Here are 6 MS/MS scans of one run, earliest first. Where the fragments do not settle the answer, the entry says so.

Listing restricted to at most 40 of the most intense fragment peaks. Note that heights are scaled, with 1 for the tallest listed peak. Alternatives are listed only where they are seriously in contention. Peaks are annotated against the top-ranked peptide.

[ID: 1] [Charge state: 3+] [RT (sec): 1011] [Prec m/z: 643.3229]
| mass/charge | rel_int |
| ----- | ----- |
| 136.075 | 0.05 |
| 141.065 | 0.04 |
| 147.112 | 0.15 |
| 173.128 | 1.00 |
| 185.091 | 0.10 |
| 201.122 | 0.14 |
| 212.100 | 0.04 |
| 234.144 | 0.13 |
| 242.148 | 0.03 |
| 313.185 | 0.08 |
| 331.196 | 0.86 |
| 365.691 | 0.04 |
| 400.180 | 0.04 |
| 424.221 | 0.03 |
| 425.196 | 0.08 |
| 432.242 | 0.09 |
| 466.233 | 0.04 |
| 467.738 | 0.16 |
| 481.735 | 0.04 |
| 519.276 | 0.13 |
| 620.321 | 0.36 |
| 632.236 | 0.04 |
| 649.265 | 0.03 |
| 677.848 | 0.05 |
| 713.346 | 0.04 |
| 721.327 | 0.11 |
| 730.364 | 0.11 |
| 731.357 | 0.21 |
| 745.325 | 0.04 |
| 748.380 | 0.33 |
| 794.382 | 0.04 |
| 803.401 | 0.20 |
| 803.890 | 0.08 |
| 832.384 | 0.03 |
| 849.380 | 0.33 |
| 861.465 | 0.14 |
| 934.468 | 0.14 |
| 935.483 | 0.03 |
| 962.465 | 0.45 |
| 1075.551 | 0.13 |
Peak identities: y1 = 147.11; y2 = 234.14; y7 = 849.38; y7^2 = 425.20; y8 = 962.47; y8^2 = 481.74; y9 = 1075.55; y13^2 = 803.40; immonium Y = 136.08
Possible peptides:
1. YASTC[Carbamidomethyl]RLILVC[Carbamidomethyl]NNQSK isolated at M+1 - 70%
Precursor neutral mass: 1926.947 Da (M+1 peak)

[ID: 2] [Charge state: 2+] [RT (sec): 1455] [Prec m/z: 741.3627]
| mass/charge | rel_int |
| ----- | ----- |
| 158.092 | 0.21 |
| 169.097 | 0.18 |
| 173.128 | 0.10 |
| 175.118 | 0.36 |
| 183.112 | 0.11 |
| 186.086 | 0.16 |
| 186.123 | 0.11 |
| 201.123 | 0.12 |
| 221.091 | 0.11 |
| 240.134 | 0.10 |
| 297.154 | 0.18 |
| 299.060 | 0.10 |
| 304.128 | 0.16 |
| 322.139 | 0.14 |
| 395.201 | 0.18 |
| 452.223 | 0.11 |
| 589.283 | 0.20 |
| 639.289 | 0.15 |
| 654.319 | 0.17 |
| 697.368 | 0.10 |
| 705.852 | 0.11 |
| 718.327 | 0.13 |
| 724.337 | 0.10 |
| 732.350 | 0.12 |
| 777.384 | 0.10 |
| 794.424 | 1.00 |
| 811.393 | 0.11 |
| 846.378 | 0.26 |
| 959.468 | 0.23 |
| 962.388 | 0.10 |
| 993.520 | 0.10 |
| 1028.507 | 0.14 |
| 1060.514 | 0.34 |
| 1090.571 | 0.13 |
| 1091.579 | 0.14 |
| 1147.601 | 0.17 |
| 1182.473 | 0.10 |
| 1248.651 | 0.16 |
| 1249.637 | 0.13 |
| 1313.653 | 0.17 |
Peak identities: y1 = 175.12; y3 = 452.22; y4 = 589.28; y5 = 718.33; y6 = 846.38; y7 = 959.47; y8 = 1060.51; b2 = 221.09; b3 = 322.14; y1-NH3 = 158.09; b3-H2O = 304.13; precursor-NH3^2 = 732.35
Possible peptides:
1. YGTVTLQEHYNR isolated at M+1 - 99%
Precursor neutral mass: 1480.711 Da (M+1 peak)

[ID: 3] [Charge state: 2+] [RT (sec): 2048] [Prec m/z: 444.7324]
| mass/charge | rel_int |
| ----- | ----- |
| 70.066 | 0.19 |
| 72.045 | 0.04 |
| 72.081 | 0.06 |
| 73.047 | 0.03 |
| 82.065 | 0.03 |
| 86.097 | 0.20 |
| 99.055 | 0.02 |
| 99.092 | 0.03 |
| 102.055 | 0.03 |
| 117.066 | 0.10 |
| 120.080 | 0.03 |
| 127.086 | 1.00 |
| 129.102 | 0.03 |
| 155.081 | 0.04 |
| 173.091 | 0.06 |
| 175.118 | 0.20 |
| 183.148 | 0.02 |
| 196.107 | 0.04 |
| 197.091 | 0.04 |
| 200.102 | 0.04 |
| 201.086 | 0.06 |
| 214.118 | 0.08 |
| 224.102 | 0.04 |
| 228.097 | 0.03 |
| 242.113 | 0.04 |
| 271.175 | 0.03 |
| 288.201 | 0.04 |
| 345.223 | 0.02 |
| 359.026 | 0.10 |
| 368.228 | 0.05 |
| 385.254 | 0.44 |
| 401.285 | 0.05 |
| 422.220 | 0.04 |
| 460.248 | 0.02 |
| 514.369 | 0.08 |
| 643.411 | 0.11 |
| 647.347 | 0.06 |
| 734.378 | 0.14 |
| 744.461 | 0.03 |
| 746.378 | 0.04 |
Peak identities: y1 = 175.12; y2 = 288.20; y3 = 385.25; y5 = 647.35; y6 = 734.38; b1 = 155.08; b2 = 242.11; y2-NH3 = 271.18; y3-NH3 = 368.23; b2-H2O = 224.10; a1 = 127.09; a2 = 214.12; immonium P = 70.07; immonium L/I = 86.10; immonium F = 120.08
Possible peptides:
1. [Carbamidomethyl]-PSFDPIR - 90%
Precursor neutral mass: 887.450 Da

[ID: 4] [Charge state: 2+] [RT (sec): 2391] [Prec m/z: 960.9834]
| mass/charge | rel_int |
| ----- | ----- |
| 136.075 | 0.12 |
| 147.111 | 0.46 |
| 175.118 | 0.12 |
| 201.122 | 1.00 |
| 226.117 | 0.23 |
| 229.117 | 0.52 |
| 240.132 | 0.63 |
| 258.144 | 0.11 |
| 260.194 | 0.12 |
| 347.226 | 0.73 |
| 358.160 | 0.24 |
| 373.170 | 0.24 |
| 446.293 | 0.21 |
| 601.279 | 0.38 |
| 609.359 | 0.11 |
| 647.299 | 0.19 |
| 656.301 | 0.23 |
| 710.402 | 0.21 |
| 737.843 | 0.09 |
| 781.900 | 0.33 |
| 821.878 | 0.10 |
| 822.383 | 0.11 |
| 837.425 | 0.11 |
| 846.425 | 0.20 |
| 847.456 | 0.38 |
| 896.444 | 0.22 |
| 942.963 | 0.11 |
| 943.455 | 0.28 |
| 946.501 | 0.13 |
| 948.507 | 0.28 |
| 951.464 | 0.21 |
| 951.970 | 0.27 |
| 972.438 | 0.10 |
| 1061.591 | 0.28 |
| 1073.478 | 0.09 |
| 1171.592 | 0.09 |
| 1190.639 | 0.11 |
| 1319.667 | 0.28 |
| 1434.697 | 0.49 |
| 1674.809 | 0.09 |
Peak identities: y1 = 147.11; y2 = 260.19; y3 = 347.23; y4 = 446.29; y5 = 609.36; y6 = 710.40; y7 = 847.46; y8 = 948.51; y9 = 1061.59; y10 = 1190.64; y11 = 1319.67; y12 = 1434.70; y13^2 = 781.90; y14^2 = 846.43; b2 = 229.12; b3 = 358.16; b5 = 601.28; b8 = 972.44; b9 = 1073.48; b11^2 = 656.30; y14-NH3 = 1674.81; y14-H2O^2 = 837.43; b11-H2O^2 = 647.30; b14-H2O^2 = 821.88; a2 = 201.12; precursor-H2O^2 = 951.46; precursor-NH3^2 = 951.97; EK-H2O internal = 240.13; EK internal = 258.14; EKD internal = 373.17; immonium Y = 136.08; b14-H2O^2 isotope = 822.38
Possible peptides:
1. DIEKDEELTHTYVSLK isolated at M+1 - 99%
Precursor neutral mass: 1919.952 Da (M+1 peak)

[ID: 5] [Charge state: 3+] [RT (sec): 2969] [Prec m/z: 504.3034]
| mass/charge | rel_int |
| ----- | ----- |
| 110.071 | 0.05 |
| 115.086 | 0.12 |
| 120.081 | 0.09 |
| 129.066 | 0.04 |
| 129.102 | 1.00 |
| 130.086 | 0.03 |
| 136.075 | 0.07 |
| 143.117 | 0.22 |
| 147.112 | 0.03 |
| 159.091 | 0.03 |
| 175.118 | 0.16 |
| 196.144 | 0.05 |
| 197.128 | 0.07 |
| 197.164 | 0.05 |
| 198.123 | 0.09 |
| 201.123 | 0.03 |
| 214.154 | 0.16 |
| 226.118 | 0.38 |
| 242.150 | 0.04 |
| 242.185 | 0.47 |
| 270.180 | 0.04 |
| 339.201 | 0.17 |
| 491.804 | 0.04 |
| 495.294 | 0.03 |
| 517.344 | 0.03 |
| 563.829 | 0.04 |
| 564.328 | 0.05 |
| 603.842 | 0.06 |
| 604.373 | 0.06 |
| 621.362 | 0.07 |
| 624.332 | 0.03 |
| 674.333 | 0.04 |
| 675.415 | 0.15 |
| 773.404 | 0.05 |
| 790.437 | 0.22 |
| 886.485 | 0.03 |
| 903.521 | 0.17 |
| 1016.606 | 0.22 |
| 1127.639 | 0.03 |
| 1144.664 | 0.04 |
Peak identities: y1 = 175.12; y4 = 517.34; y5 = 604.37; y6 = 675.42; y7 = 790.44; y8 = 903.52; y9 = 1016.61; y10 = 1144.66; y11^2 = 621.36; b2 = 270.18; b4 = 495.29; y10-NH3 = 1127.64; y10-H2O^2 = 563.83; y10-NH3^2 = 564.33; a1 = 129.10; a2 = 242.19; PQ-CO internal = 198.12; QL-CO internal = 214.15; PQ internal = 226.12; QL internal = 242.15; LPQ internal = 339.20
Possible peptides:
1. [Carbamidomethyl]-VLPQLIDASTLKR - 70%
Precursor neutral mass: 1509.888 Da

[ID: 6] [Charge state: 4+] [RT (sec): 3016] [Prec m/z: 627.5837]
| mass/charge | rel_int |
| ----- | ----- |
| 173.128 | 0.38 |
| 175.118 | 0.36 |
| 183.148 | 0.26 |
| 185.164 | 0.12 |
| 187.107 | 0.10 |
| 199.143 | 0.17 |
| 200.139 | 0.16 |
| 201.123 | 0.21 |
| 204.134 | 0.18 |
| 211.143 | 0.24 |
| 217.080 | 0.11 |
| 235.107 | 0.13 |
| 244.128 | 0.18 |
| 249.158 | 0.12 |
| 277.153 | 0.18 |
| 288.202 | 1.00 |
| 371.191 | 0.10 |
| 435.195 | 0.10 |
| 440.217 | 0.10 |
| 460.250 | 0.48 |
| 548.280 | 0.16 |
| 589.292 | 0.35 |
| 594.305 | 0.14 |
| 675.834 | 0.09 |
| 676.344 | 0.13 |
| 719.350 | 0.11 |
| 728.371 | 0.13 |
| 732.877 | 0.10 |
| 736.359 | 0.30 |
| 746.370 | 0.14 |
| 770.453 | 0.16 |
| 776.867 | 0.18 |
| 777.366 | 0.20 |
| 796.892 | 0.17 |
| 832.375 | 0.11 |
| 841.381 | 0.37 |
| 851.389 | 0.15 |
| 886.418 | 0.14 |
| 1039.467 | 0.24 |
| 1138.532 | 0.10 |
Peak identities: y2 = 204.13; b3 = 435.20; b4 = 548.28; b6 = 746.37; b13^2 = 796.89; y2-NH3 = 187.11; b6-H2O = 728.37
Possible peptides:
1. YRDLPTLGFTHYQPAQLTTVGK isolated at M+1 - 90%
Precursor neutral mass: 2506.306 Da (M+1 peak)

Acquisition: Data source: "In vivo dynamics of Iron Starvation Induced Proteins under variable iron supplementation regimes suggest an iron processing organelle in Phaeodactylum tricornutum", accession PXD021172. Derived from Phaeodactylum tricornutum. Sample details: material: cells. The enzyme used for digestion was trypsin. Acquired on Q Exactive Plus.